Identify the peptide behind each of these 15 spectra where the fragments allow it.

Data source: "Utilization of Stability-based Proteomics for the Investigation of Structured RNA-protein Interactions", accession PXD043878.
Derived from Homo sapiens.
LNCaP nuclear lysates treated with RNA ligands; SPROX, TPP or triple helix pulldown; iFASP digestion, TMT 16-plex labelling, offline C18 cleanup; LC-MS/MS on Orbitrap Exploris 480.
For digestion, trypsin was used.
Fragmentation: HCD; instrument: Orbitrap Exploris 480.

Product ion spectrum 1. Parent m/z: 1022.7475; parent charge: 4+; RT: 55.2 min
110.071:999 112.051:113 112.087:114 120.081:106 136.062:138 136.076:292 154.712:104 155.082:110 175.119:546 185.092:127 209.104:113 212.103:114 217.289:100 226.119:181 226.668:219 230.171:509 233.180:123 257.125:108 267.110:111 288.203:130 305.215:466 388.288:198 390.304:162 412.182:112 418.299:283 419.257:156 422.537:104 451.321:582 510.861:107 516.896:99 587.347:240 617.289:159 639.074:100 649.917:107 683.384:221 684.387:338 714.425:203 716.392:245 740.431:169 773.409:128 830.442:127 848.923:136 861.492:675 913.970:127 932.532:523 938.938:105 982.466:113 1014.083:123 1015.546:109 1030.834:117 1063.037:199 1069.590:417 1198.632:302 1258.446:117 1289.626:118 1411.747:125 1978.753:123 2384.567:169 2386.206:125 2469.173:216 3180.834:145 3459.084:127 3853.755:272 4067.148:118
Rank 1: (tmtpro)-GGPAEGQLQENDRVAM(ox)VN(deam)GVSMDNVEHAFAVQQLR
Match probability: 70%
Other contenders: (tmtpro)-GGPAEGQLQENDRVAMVNGVSM(ox)DNVEHAFAVQQLR as its M+1 isotope - 10%; (tmtpro)-GGPAEGQLQENDRVAM(ox)VNGVSMDNVEHAFAVQQLR as its M+1 isotope - 5%
What each peak is, taking the likeliest candidate:
mz,ion
110.071,imm(H)
112.087,imm(R-NH3)
120.081,imm(F)
175.119,y1
226.119,GPA internal
288.203,y2
305.215,whole tag
419.257,b2
587.347,b4
714.425,y6
716.392,b5
773.409,b6
861.492,y7
913.970,b15^2+
932.532,y8
1069.590,y9
1198.632,y10
1411.747,y12

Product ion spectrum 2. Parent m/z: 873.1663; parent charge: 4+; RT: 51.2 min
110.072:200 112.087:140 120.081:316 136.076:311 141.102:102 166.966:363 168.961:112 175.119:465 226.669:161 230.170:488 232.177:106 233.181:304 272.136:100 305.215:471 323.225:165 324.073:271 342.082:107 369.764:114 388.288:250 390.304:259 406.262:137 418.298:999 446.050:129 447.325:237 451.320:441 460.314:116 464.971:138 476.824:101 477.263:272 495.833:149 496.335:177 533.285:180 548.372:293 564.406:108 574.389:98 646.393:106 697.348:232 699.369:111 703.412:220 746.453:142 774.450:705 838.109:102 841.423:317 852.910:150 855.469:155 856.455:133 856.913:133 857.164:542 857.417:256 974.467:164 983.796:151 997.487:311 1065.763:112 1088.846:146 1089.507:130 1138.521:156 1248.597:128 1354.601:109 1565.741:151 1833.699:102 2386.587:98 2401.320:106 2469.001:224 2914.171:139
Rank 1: (tmtpro)-GDYGPPGREM(ox)DTARTPLSEAEFEEIMNR as its M+1 isotope
Match probability: 85%
What each peak is:
mz,ion
112.087,imm(R-NH3)
120.081,imm(F)
136.076,imm(Y)
175.119,y1
272.136,y2-NH3
305.215,whole tag
477.263,b2
533.285,y4
697.348,b4
856.913,prec-CH4SO^4+
857.164,prec-CH4SO^4+ iso1
857.417,prec-CH4SO^4+ iso2
997.487,y17^2+
1138.521,y9
1354.601,y11

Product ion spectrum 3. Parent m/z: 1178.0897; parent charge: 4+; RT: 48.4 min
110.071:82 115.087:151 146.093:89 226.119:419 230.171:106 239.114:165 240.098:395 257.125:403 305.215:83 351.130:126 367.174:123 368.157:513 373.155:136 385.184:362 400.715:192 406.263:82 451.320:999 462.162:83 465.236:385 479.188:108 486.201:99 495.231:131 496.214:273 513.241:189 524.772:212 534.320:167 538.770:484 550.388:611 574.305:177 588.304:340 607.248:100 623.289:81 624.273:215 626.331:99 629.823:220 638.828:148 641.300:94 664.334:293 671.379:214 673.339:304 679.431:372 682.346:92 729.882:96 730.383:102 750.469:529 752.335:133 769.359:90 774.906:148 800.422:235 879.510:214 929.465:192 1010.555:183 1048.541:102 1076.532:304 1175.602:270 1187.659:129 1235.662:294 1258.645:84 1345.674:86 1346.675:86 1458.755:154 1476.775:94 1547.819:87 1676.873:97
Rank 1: (tmtpro)-TQHEEFVTSLAQQQQQQQQQQQQLQM(ox)PQMEAEVK(tmtpro) as its M+2 isotope
Match probability: 65%
What each peak is:
mz,ion
110.071,imm(H)
226.119,PQ internal
257.125,QQ internal
305.215,whole tag
373.155,QM(ox)P internal
385.184,QQQ internal
400.715,b4^2+
406.263,b1
451.320,y1
465.236,b5^2+
486.201,PQME internal
513.241,QQQQ internal
534.320,b2
538.770,b6^2+
550.388,y2
588.304,b7^2+
629.823,b8-H2O^2+
638.828,b8^2+
671.379,b3
673.339,b9-H2O^2+
679.431,y3
682.346,b9^2+
729.882,b10-H2O^2+
730.383,b10-H2O^2+ iso1
750.469,y4
800.422,b4
879.510,y5
929.465,b5
1010.555,y6
1048.541,a6
1076.532,b6
1175.602,b7
1235.662,y8
1258.645,b8-H2O
1345.674,b9-H2O
1346.675,b9-H2O iso1
1458.755,b10-H2O
1476.775,b10

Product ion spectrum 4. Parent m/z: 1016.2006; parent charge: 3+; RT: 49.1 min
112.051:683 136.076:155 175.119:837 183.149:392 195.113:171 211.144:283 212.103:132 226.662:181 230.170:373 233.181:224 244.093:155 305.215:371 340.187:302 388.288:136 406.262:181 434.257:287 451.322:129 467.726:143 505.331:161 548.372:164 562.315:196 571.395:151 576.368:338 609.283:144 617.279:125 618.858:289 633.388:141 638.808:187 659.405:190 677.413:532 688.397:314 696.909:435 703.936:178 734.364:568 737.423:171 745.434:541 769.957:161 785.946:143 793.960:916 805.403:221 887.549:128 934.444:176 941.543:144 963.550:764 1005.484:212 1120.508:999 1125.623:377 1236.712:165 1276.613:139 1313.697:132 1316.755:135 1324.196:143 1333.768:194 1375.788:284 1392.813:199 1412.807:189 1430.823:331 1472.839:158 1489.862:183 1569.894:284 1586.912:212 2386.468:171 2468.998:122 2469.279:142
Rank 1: (tmtpro)-EGAGDAEADPLEPPPPQQQLGLSLRR as its M+1 isotope
Match probability: 90%
What each peak is:
mz,ion
175.119,y1
183.149,PL-CO internal
195.113,PP internal
211.144,PL internal
244.093,AGD internal
305.215,whole tag
340.187,PLE internal
406.262,a1
434.257,b1
562.315,b3
688.397,y12-NH3^2+
696.909,y12^2+
734.364,b5
745.434,y13^2+
793.960,y14^2+
805.403,b6
934.444,b7
963.550,y17^2+
1005.484,b8
1120.508,b9
1375.788,y12-NH3
1392.813,y12
1472.839,y13-NH3
1489.862,y13
1569.894,y14-NH3
1586.912,y14

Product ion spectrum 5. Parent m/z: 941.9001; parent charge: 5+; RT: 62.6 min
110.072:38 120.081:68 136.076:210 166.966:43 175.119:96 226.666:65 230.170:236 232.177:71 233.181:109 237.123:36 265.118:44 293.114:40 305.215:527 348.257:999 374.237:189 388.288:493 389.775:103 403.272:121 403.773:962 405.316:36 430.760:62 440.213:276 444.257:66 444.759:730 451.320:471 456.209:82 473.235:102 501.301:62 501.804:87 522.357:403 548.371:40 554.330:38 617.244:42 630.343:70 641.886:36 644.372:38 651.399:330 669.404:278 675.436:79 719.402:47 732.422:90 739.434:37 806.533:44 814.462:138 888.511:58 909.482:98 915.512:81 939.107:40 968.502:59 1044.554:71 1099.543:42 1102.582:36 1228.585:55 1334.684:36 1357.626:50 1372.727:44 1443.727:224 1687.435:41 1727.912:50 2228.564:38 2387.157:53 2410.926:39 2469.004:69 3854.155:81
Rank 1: (tmtpro)-C(triox)K(tmtpro)LEEMGFK(tmtpro)DTDPDSK(tmtpro)PFSLQETYEAK(tmtpro)
Match probability: 40%
What each peak is:
mz,ion
120.081,imm(F)
136.076,imm(Y)
305.215,whole tag
444.759,b2^2+
451.320,y1
456.209,b1
501.301,b3^2+
522.357,y2
630.343,b5^2+
651.399,y3
675.436,K(tmtpro)LE internal
732.422,PDSK(tmtpro) internal
814.462,y4
888.511,b2
915.512,y5
1044.554,y6
1372.727,y9

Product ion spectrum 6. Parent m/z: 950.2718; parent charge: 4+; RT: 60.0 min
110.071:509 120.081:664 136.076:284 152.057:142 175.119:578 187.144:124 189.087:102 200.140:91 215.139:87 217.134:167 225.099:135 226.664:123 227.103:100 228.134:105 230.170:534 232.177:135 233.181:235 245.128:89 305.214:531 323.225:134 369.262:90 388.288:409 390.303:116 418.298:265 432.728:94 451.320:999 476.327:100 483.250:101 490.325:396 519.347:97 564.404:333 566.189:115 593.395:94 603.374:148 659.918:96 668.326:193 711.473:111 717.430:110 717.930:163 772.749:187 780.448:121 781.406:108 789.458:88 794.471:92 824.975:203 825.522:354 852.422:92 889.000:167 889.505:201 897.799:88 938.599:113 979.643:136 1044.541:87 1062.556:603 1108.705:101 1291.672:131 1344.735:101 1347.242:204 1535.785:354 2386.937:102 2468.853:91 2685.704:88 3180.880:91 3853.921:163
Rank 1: (tmtpro)-K(tmtpro)IEPELDGSAQVTSHDASTN(deam)GLINFIK(tmtpro)
Match probability: 85%
Other contenders: (tmtpro)-K(tmtpro)IEPELDGSAQVTSHDASTNGLINFIK(tmtpro) as its M+1 isotope - 10%
What each peak is, taking the likeliest candidate:
mz,ion
110.071,imm(H)
120.081,imm(F)
189.087,TS internal
200.140,QV-CO internal
225.099,SH internal
227.103,EP internal
228.134,QV internal
305.214,whole tag
369.262,b1^2+
451.320,y1
490.325,b3^2+
564.404,y2
603.374,b5^2+
659.918,b6^2+
711.473,y3
717.430,b7^2+
717.930,b7^2+ iso1
772.749,b16^3+
780.448,b9-H2O^2+
789.458,b9^2+
824.975,b10^2+
825.522,y4
889.000,b11^2+
889.505,b11^2+ iso1
938.599,y5
979.643,b3
1108.705,y7
1535.785,b24-NH3^2+

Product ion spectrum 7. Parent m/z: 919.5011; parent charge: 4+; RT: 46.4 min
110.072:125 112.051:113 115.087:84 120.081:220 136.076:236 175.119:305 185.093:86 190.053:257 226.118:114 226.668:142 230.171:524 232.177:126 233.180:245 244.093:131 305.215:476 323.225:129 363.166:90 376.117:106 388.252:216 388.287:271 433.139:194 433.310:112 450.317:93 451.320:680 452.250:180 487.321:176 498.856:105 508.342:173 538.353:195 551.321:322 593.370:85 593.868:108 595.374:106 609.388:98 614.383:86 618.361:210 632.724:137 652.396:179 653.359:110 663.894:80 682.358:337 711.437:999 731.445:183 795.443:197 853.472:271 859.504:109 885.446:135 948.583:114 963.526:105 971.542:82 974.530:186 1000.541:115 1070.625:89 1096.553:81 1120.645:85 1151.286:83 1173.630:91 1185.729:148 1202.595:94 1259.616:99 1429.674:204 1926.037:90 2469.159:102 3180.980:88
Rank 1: (tmtpro)-M(ox)VMIQDGPQNTGADK(tmtpro)PLRITGDPYK(tmtpro) as its M+1 isotope
Match probability: 70%
Other contenders: (tmtpro)-M(ox)VMIQDGPQN(deam)TGADK(tmtpro)PLRITGDPYK(tmtpro) - 10%; (tmtpro)-M(ox)VMIQ(deam)DGPQNTGADK(tmtpro)PLRITGDPYK(tmtpro) - 5%
The 1 Da shift has two readings: isotope or deamidation.
What each peak is, taking the likeliest candidate:
mz,ion
136.076,imm(Y)
244.093,GAD internal
305.215,whole tag
433.310,y1-H2O
451.320,y1
452.250,b1
487.321,b2-CH4SO
551.321,b2
614.383,y2
618.361,y8-H2O^2+
632.724,y11^3+
682.358,b3
711.437,y3
731.445,b4-CH4SO
795.443,b4
859.504,b5-CH4SO
948.583,y11^2+
974.530,b6-CH4SO
1120.645,y15^2+

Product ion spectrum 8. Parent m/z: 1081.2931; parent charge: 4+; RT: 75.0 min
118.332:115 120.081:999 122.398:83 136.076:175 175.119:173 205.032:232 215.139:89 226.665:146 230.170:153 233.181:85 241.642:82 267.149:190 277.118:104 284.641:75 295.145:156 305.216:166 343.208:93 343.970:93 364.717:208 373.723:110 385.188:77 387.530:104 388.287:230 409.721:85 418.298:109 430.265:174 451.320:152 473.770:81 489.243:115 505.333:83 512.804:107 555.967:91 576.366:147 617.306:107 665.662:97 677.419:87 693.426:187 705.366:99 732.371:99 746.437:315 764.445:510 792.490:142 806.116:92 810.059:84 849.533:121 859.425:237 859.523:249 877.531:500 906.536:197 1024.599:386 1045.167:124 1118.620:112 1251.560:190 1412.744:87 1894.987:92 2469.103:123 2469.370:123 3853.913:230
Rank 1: (tmtpro)-ISATSIFFESMPYK(tmtpro)VNPDTGYINYDQLEENAR as its M+1 isotope
Match probability: 75%
Other contenders: (tmtpro)-ISATSIFFESMPYK(tmtpro)VN(deam)PDTGYINYDQLEENAR - 15%
The 1 Da shift has two readings: isotope or deamidation.
What each peak is, taking the likeliest candidate:
mz,ion
120.081,imm(F)
136.076,imm(Y)
175.119,y1
267.149,FF-CO internal
277.118,FE internal
295.145,FF internal
305.216,whole tag
418.298,b1
489.243,y4
505.333,b2
576.366,b3
677.419,b4
693.426,PYK(tmtpro) internal
746.437,b5-H2O
764.445,b5
792.490,PYK(tmtpro)V internal
849.533,a6
859.425,y7
859.523,b6-H2O
877.531,b6
906.536,PYK(tmtpro)VN internal
1024.599,b7
1251.560,y10

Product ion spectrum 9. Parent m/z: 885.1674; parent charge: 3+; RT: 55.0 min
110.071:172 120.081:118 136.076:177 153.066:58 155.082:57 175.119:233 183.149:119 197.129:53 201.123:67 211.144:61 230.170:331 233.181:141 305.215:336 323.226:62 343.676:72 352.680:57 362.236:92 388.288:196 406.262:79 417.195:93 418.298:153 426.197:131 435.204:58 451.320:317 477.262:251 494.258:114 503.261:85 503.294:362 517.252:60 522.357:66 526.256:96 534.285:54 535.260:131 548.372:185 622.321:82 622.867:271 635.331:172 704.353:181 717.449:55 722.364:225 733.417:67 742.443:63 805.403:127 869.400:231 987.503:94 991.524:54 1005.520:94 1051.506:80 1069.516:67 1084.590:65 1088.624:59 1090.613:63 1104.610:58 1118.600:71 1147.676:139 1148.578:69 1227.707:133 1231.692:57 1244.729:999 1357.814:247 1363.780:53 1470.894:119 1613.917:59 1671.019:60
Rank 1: (tmtpro)-GN(deam)GTSM(ox)ISLIIPPK(tmtpro)DQISR as its M+1 isotope
Match probability: 90%
What each peak is:
mz,ion
175.119,y1
183.149,IP-CO internal
201.123,IS internal
211.144,IP internal
305.215,whole tag
362.236,b1
477.262,b2
503.294,y4
534.285,b3
622.867,y8^2+
635.331,b4
704.353,b5-H2O
722.364,b5
742.443,PPK(tmtpro)D internal
805.403,b6-CH4SO
869.400,b6
1005.520,b8-CH4SO
1051.506,b8-H2O
1069.516,b8
1088.624,y17^2+
1118.600,b9-CH4SO
1147.676,y7
1227.707,y8-NH3
1231.692,b10-CH4SO
1244.729,y8
1357.814,y9
1470.894,y10
1671.019,y12

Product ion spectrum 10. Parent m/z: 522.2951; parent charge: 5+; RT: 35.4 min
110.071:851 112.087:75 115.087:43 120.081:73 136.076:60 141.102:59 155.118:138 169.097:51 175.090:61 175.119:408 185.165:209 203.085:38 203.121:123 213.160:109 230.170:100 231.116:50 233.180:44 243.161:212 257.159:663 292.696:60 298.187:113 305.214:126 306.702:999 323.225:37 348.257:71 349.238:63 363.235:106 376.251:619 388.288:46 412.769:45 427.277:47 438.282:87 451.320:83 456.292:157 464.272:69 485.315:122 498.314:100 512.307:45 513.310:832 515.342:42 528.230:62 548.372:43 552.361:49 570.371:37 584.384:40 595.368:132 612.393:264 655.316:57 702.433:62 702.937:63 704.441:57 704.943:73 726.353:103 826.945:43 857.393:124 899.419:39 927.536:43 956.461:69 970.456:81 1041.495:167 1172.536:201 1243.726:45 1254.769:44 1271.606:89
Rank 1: (tmtpro)-AHVIVMAATNRPN(deam)SIDPALRR
Match probability: 60%
Other contenders: (tmtpro)-AHVIVMAATN(deam)RPNSIDPALRR - 25%
The site of the modification is ambiguous.
What each peak is, taking the likeliest candidate:
mz,ion
110.071,imm(H)
112.087,imm(R-NH3)
141.102,PA-CO internal
169.097,PA internal
175.090,MA-CO internal
175.119,y1
185.165,VI-CO internal
203.085,MA internal
203.121,VM-CO internal
213.160,VI internal
231.116,VM internal
257.159,b2^2+
298.187,y5-NH3^2+
305.214,whole tag
306.702,y5^2+
348.257,a1
363.235,b4^2+
376.251,b1
412.769,b5^2+
427.277,y3-NH3
438.282,PALR internal
464.272,y8^2+
485.315,a2
498.314,y4-NH3
513.310,b2
515.342,y4
528.230,PN(deam)SID internal
584.384,a3
595.368,y5-NH3
612.393,y5
826.945,y15^2+
927.536,y8

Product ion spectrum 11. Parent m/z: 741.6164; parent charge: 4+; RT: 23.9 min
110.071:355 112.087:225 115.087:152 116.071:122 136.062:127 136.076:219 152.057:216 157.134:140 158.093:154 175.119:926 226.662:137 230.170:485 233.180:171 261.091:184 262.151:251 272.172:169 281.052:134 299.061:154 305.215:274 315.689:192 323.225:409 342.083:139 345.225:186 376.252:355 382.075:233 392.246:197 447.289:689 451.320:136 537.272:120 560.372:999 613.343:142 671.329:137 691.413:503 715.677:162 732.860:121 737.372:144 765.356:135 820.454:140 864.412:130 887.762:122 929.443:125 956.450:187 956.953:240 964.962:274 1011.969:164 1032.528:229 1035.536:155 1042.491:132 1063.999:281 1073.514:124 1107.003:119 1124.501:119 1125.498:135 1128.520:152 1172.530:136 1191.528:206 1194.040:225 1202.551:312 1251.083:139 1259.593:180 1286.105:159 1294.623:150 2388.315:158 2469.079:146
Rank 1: (tmtpro)-AALMESQGQQQEERGQQ(deam)EREVAR
Match probability: 50%
Other contenders: (tmtpro)-AALMESQGQQQEERGQ(deam)QEREVAR - 30%
The site of the modification is ambiguous.
What each peak is, taking the likeliest candidate:
mz,ion
112.087,imm(R-NH3)
158.093,y1-NH3
175.119,y1
261.091,ME internal
305.215,whole tag
315.689,y5^2+
345.225,y3
376.252,b1
447.289,b2
537.272,y9^2+
560.372,b3
613.343,y5-NH3
671.329,y11-NH3^2+
691.413,b4
820.454,b5
956.450,y16-NH3^2+
956.953,y16-NH3^2+ iso1
964.962,y16^2+
1035.536,b7
1063.999,y18-NH3^2+
1128.520,y19-NH3^2+
1194.040,y20-NH3^2+
1202.551,y20^2+
1286.105,y22-NH3^2+
1294.623,y22^2+

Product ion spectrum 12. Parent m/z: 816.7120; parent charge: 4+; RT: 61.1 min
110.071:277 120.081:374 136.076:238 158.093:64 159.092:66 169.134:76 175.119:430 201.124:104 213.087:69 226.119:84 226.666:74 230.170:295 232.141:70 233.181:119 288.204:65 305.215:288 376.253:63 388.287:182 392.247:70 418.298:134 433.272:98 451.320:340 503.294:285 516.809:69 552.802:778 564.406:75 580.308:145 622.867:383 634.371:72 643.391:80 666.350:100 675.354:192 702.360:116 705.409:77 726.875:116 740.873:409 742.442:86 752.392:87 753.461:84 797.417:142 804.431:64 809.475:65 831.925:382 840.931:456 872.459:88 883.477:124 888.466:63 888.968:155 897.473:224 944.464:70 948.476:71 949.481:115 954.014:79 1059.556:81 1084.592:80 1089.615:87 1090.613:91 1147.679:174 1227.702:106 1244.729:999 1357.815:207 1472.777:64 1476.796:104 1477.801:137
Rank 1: (tmtpro)-SLEAARGN(deam)GTSMISLIIPPK(tmtpro)DQISR
Match probability: 90%
What each peak is:
mz,ion
158.093,y1-NH3
175.119,y1
201.124,IS internal
305.215,whole tag
392.247,b1
503.294,y4
516.809,y6-H2O^2+
552.802,b8^2+
622.867,y8^2+
634.371,b3
666.350,b11-H2O^2+
675.354,b11^2+
705.409,b4
740.873,b12^2+
742.442,PPK(tmtpro)D internal
797.417,b13^2+
831.925,b14-H2O^2+
840.931,b14^2+
888.466,b15-H2O^2+
888.968,b15-NH3^2+
897.473,b15^2+
954.014,b16^2+
1147.679,y7
1227.702,y8-NH3
1244.729,y8
1357.815,y9

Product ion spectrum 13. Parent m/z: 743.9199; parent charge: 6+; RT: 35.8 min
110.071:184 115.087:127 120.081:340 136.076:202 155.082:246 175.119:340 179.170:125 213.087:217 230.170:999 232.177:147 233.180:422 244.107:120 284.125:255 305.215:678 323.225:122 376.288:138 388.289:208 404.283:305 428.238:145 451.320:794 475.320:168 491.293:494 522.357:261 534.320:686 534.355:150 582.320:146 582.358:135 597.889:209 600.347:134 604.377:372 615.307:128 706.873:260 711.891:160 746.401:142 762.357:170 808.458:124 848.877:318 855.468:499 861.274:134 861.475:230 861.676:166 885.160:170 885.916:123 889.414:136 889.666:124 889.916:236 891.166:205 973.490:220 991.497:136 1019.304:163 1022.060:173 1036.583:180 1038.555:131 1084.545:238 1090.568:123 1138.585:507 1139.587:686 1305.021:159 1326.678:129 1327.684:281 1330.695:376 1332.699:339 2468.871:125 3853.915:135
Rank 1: (tmtpro)-WLQETSK(tmtpro)DSSGTK(tmtpro)PANK(tmtpro)RPM(ox)SSPEMK(tmtpro) as its M+1 isotope
Match probability: 55%
What each peak is:
mz,ion
305.215,whole tag
451.320,y1
491.293,b1
582.358,y2
604.377,b2
808.458,y4
861.475,b4

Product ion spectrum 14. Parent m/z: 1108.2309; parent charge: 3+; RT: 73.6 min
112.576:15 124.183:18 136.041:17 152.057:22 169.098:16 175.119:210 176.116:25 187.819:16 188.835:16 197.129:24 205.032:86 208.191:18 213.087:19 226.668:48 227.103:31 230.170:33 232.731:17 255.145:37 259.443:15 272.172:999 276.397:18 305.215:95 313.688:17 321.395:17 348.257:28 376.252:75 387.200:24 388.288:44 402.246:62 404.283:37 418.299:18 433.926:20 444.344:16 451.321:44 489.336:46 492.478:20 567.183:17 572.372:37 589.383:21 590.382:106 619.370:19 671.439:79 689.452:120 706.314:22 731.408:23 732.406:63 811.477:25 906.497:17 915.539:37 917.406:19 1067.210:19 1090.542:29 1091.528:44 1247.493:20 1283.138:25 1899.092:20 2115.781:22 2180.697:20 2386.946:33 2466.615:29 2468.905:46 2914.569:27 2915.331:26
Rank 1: (tmtpro)-ALTVPELTQQMFDSK(tmtpro)NMM(ox)AACDPR as its M+1 isotope
Match probability: 30%
Other contenders: (tmtpro)-ALTVPELTQQMFDSK(tmtpro)NM(ox)MAACDPR as its M+1 isotope - 30%; (tmtpro)-ALTVPELTQQM(ox)FDSK(tmtpro)NMMAACDPR as its M+1 isotope - 25%
The site of the modification is ambiguous.
What each peak is, taking the likeliest candidate:
mz,ion
175.119,y1
197.129,VP internal
213.087,DP internal
227.103,PE internal
255.145,y2-NH3
272.172,y2
305.215,whole tag
348.257,a1
376.252,b1
387.200,y3
489.336,b2
572.372,b3-H2O
590.382,b3
671.439,b4-H2O
689.452,b4
915.539,b6

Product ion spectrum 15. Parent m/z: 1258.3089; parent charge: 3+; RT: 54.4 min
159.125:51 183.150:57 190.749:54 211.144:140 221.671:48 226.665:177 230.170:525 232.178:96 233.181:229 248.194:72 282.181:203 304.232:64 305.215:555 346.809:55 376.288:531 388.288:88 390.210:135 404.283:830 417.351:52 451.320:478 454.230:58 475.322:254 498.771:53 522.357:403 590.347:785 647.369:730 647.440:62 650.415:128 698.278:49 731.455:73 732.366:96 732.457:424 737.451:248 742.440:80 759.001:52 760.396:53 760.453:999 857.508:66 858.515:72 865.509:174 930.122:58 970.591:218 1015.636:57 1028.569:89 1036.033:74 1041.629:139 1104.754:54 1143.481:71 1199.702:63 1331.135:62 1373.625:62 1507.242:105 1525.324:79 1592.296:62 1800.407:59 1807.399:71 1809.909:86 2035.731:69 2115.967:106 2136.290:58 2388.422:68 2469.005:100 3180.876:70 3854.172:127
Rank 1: (tmtpro)-VADGLPLAASMQEDEQSGRDLQ(deam)QYQSQAK(tmtpro)
Match probability: 25%
Other contenders: (tmtpro)-VADGLPLAASMQEDEQSGRDLQQ(deam)YQSQAK(tmtpro) - 25%; (tmtpro)-VADGLPLAASMQEDEQ(deam)SGRDLQQYQSQAK(tmtpro) - 25%; (tmtpro)-VADGLPLAASMQEDEQSGRDLQQYQSQAK(tmtpro) as its M+1 isotope - 10%
What each peak is, taking the likeliest candidate:
mz,ion
183.150,LP-CO internal
211.144,LP internal
282.181,PLA internal
305.215,whole tag
376.288,a1
404.283,b1
451.320,y1
475.322,b2
522.357,y2
590.347,b3
647.369,b4
650.415,y3
732.457,a5
737.451,y4
742.440,b5-H2O
760.453,b5
857.508,b6
858.515,b6 iso1
865.509,y5
970.591,b7
1028.569,y6
1036.033,y15^2+
1041.629,b8
1199.702,b10
1331.135,y20^2+
1507.242,y24^2+
1592.296,y26^2+